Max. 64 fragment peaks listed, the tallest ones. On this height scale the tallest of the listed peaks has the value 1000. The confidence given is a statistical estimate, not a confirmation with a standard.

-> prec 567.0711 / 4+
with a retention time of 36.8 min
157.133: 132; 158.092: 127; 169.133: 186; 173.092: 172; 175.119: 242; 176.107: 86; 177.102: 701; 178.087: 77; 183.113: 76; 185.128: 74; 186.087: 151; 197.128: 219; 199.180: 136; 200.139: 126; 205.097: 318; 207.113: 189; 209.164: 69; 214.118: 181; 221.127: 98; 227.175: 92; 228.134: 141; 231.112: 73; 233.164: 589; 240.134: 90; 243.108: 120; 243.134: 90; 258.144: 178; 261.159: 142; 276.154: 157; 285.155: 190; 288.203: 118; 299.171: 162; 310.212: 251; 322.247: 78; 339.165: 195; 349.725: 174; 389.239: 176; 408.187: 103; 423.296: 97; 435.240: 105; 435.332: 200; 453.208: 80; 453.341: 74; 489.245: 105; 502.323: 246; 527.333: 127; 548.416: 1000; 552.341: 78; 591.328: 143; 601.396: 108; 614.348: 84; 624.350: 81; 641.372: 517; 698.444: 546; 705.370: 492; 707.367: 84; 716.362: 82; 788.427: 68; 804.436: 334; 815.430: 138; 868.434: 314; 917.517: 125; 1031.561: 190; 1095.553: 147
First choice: LFTAIM[Oxidation]NFKKDEIPVLLEK
How sure: highly likely
Close rivals: none found
Formula: C106H173N23O29S | Precursor mass error: +2.8 ppm | Share of listed intensity explained: 19% | Bond coverage: 6 of 18 | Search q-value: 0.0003 | Protein: Elongation factor 2 (EFT1, P32324) | Taxon: Saccharomyces cerevisiae
Peaks accounted for:
157.133: 132 = unknown; 158.092: 127 = unknown; 169.133: 186 = unknown; 173.092: 172 = unknown; 175.119: 242 = unknown; 176.107: 86 = unknown; 177.102: 701 = unknown; 178.087: 77 = unknown; 183.113: 76 = unknown; 185.128: 74 = unknown; 186.087: 151 = unknown; 197.128: 219 = unknown; 199.180: 136 = unknown; 200.139: 126 = unknown; 205.097: 318 = unknown; 207.113: 189 = unknown; 209.164: 69 = unknown; 214.118: 181 = unknown; 221.127: 98 = unknown; 227.175: 92 = unknown; 228.134: 141 = unknown; 231.112: 73 = unknown; 233.164: 589 = a2; 240.134: 90 = unknown; 243.108: 120 = unknown; 243.134: 90 = unknown; 258.144: 178 = y2-H2O; 261.159: 142 = b2; 276.154: 157 = y2; 285.155: 190 = unknown; 288.203: 118 = unknown; 299.171: 162 = unknown; 310.212: 251 = unknown; 322.247: 78 = unknown; 339.165: 195 = unknown; 349.725: 174 = y6^2+; 389.239: 176 = y3; 408.187: 103 = unknown; 423.296: 97 = unknown; 435.240: 105 = unknown; 435.332: 200 = unknown; 453.208: 80 = unknown; 453.341: 74 = unknown; 489.245: 105 = unknown; 502.323: 246 = y4; 527.333: 127 = unknown; 548.416: 1000 = unknown; 552.341: 78 = unknown; 591.328: 143 = unknown; 601.396: 108 = y5; 614.348: 84 = unknown; 624.350: 81 = unknown; 641.372: 517 = unknown; 698.444: 546 = y6; 705.370: 492 = unknown; 707.367: 84 = unknown; 716.362: 82 = unknown; 788.427: 68 = unknown; 804.436: 334 = unknown; 815.430: 138 = unknown; 868.434: 314 = unknown; 917.517: 125 = unknown; 1031.561: 190 = unknown; 1095.553: 147 = unknown

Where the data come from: The sample originates from Saccharomyces cerevisiae. Recorded for this sample: material: purified Dot1p protein (gel band). Peptides were generated by digestion with trypsin. The spectra were recorded on Q Exactive HF.